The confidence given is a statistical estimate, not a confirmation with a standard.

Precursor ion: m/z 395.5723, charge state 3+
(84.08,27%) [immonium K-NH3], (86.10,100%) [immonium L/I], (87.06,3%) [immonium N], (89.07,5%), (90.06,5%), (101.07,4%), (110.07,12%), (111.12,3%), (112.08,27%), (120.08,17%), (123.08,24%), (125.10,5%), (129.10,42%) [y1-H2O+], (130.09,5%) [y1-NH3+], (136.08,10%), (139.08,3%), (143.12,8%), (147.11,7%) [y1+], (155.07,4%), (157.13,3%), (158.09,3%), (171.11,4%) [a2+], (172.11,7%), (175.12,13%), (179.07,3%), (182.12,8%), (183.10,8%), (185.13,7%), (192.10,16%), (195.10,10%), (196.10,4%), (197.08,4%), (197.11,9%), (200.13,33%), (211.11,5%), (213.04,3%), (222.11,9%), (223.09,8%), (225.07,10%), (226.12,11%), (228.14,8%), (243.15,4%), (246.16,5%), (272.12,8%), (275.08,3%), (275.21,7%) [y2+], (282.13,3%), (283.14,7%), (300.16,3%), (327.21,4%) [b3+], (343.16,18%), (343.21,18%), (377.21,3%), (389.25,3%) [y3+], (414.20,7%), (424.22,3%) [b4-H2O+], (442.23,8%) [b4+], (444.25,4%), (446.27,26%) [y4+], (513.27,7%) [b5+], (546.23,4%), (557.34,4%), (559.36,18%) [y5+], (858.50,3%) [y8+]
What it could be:
1) (+27.99)-VAKDAILGNKK (0.85)
2) anything else (0.15)
Modifications: formylation on the N-terminus
Molecular formula: C52H93N15O16
Error: +2.2 ppm
Species: Nitrospira moscoviensis
Observed mass: 1183.695 Da

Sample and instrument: Source species: Nitrospira moscoviensis. Experimental condition: strain: M-1; genome: NZ_CP011801.1; material: cells; medium: NOB mineral salts medium with nitrite; setting: membrane bioreactor, steady state; extract: membrane protein fraction (DDM solubilised). Digestion was done with trypsin. The data come from Q Exactive.